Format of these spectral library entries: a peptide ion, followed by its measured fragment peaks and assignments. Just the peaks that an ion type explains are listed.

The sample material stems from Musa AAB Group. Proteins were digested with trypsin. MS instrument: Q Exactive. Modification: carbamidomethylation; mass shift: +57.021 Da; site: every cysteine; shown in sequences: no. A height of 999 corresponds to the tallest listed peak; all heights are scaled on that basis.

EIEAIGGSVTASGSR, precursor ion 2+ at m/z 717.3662
m=102.06 h=109 [a1+]
m=175.12 h=115 [y1+]
m=215.14 h=245 [a2+]
m=225.12 h=181 [b2-H2O+]
m=243.13 h=191 [b2+]
m=314.17 h=65 [internal-IEA]
m=354.17 h=228 [b3-H2O+]
m=372.18 h=170 [b3+]
m=425.20 h=225 [b4-H2O+]
m=443.21 h=288 [b4+]
m=477.24 h=30 [y5+]
m=578.29 h=161 [y6+]
m=677.35 h=73 [y7+]
m=821.41 h=167 [y9+]
m=860.42 h=59 [y10-H2O+]
m=878.43 h=999 [y10+]
m=991.51 h=234 [y11+]
m=1062.55 h=111 [y12+]
Est. probability: 0.99

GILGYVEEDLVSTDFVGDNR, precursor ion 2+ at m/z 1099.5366
m=171.11 h=81 [b2+]
m=175.12 h=52 [y1+]
m=221.09 h=43 [internal-GY]
m=229.12 h=35 [internal-VE]
m=272.14 h=43 [y2-NH3+]
m=284.20 h=54 [b3+]
m=289.16 h=495 [y2+]
m=313.22 h=42 [a4+]
m=320.16 h=47 [internal-GYV]
m=334.18 h=88 [internal-LGY]
m=341.22 h=126 [b4+]
m=404.19 h=47 [y3+]
m=433.25 h=41 [internal-LGYV]
m=449.20 h=38 [internal-GYVE]
m=461.21 h=380 [y4+]
m=476.28 h=249 [a5+]
m=504.28 h=166 [b5+]
m=560.28 h=137 [y5+]
m=575.35 h=120 [a6+]
m=603.35 h=101 [b6+]
m=704.40 h=37 [a7+]
m=707.35 h=268 [y6+]
m=732.39 h=49 [b7+]
m=822.37 h=140 [y7+]
m=861.43 h=50 [b8+]
m=923.42 h=188 [y8+]
m=958.45 h=35 [b9-H2O+]
m=976.46 h=105 [b9+]
m=992.45 h=37 [y9-H2O+]
m=993.43 h=41 [y9-NH3+]
m=1010.45 h=999 [y9+]
m=1089.55 h=78 [b10+]
m=1109.52 h=392 [y10+]
m=1188.62 h=54 [b11+]
m=1222.60 h=198 [y11+]
m=1337.63 h=241 [y12+]
m=1466.67 h=234 [y13+]
m=1577.71 h=60 [y14-H2O+]
m=1578.71 h=65 [y14-H2O+ isotope]
m=1595.71 h=468 [y14+]
m=1694.78 h=289 [y15+]
m=1857.86 h=44 [y16+]
m=1914.87 h=74 [y17+]
Est. probability: 0.99

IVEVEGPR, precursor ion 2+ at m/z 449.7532
m=70.06 h=74 [Imm-P]
m=72.08 h=232 [Imm-V]
m=86.10 h=999 [Imm-L/I]
m=102.06 h=59 [Imm-E]
m=155.08 h=10 [internal-GP]
m=185.16 h=722 [a2+]
m=201.12 h=39 [internal-VE-CO]
m=211.11 h=22 [internal-VE-H2O]
m=213.16 h=284 [b2+]
m=229.12 h=52 [internal-VE]
m=255.15 h=22 [y2-NH3+]
m=272.17 h=15 [y2+]
m=312.16 h=25 [y3-NH3+]
m=329.19 h=138 [y3+]
m=342.20 h=47 [b3+]
m=393.21 h=11 [y7++]
m=440.22 h=11 [y4-H2O+]
m=458.23 h=90 [y4+]
m=557.30 h=124 [y5+]
m=668.33 h=44 [y6-H2O+]
m=686.35 h=434 [y6+]
m=785.41 h=91 [y7+]
Est. probability: 0.99

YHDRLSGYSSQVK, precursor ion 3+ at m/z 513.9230
m=110.07 h=226 [Imm-H]
m=130.09 h=354 [y1-NH3+]
m=136.08 h=798 [Imm-Y]
m=147.11 h=433 [y1+]
m=216.10 h=44 [internal-SQ]
m=246.18 h=162 [y2+]
m=286.63 h=49 [b4++]
m=301.13 h=418 [b2+]
m=303.13 h=41 [internal-SSQ]
m=386.69 h=65 [b6++]
m=415.20 h=64 [b7++]
m=459.57 h=999 [y12+++]
m=461.27 h=60 [y4+]
m=496.73 h=74 [b8++]
m=507.92 h=71 [precursor-H2O+++]
m=508.25 h=163 [precursor-NH3+++]
m=531.24 h=52 [b9-H2O++]
m=540.25 h=78 [b9++]
m=548.30 h=170 [y5+]
m=562.81 h=106 [y10++]
m=574.76 h=84 [b10-H2O++]
m=583.77 h=86 [b10++]
m=620.32 h=661 [y11++]
m=638.79 h=54 [b11-H2O++]
m=639.29 h=57 [b11-NH3++]
m=647.79 h=76 [b11++]
m=688.85 h=298 [y12++]
m=768.39 h=71 [y7+]
m=829.39 h=65 [b7+]
m=992.45 h=41 [b8+]
Est. probability: 0.99

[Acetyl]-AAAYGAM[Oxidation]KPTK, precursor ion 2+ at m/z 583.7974
m=84.08 h=120 [Imm-K-NH3]
m=114.06 h=59 [b1+]
m=129.10 h=285 [y1-H2O+]
m=130.09 h=50 [y1-NH3+]
m=136.08 h=241 [Imm-Y]
m=147.11 h=155 [y1+]
m=185.09 h=999 [b2+]
m=256.13 h=809 [b3+]
m=345.21 h=151 [y3+]
m=456.24 h=211 [y8++]
m=473.31 h=61 [y4+]
m=491.75 h=55 [y9++]
m=527.27 h=126 [y10++]
m=551.80 h=64 [precursor-CH4SO++]
m=684.40 h=113 [y7-CH4SO+]
m=748.40 h=390 [y7+]
m=911.46 h=275 [y8+]
m=982.49 h=47 [y9+]
Est. probability: 0.99